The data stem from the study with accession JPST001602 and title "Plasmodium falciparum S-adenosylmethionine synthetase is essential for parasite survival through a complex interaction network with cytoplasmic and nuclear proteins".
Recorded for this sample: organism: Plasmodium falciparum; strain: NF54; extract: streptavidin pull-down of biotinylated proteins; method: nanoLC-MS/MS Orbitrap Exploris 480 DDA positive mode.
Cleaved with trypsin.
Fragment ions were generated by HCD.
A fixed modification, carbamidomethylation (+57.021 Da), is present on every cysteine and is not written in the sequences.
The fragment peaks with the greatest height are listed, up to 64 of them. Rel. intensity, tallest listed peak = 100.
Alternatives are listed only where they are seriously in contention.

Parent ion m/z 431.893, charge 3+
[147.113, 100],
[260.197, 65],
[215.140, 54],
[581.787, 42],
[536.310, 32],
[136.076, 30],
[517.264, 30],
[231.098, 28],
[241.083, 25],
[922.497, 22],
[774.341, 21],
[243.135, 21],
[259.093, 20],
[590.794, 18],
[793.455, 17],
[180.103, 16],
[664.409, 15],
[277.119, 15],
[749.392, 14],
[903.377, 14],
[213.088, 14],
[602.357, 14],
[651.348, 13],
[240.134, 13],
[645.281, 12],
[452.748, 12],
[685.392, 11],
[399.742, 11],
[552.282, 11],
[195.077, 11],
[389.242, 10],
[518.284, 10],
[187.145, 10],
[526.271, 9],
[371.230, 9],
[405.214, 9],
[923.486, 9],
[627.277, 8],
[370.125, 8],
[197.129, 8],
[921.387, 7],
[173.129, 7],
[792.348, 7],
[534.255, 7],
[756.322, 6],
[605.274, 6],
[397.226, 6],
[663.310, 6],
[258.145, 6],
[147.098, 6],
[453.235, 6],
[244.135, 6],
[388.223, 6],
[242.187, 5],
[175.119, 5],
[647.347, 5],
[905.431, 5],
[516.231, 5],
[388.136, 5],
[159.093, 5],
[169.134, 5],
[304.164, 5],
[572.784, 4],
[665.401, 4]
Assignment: LEEEEKFEIK (99%)
PTMs: none; Elemental formula: C58H92N12O21; Bond coverage: 9 of 9; Order taken from the database: none
Fragment ions:
mz,ion
147.113,y1
215.140,a2
231.098,internal-EE-CO
240.134,internal-EK-H2O
241.083,internal-EE-H2O
242.187,y2-H2O
243.135,b2
258.145,internal-EK
259.093,internal-EE
260.197,y2
277.119,internal-FE
370.125,internal-EEE-H2O
371.230,y3-H2O
388.136,internal-EEE
388.223,y6-H2O^2
389.242,y3
397.226,y6^2
405.214,internal-EKF
452.748,y7-H2O^2
453.235,y7-NH3^2
516.231,internal-EEEK
517.264,y8-H2O^2
526.271,y8^2
534.255,internal-EEKF
536.310,y4
581.787,y9-H2O^2
590.794,y9^2
664.409,y5
793.455,y6
905.431,b7
922.497,y7